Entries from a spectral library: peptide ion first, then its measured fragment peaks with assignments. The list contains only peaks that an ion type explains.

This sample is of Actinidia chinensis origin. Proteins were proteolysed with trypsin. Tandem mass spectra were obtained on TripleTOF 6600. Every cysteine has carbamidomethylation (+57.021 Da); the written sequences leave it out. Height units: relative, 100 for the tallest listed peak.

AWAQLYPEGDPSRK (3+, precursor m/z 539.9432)
ion at 129.102, 15 = y1-H2O+
ion at 136.078, 8 = Y immonium
ion at 147.113, 8 = y1+
ion at 230.129, 42 = a2+
ion at 242.152, 13 = QL internal
ion at 258.127, 54 = b2+
ion at 313.187, 10 = AQL internal
ion at 329.158, 10 = b3+
ion at 443.226, 18 = y8++
ion at 487.298, 25 = y4+
ion at 524.755, 15 = y9++
ion at 570.303, 13 = b5+
ion at 581.303, 13 = y10++
ion at 636.813, 13 = y11-NH3++
ion at 645.325, 18 = y11++
ion at 680.847, 100 = y12++
ion at 788.384, 8 = y7+
ion at 885.443, 62 = y8+
Est. probability: 0.90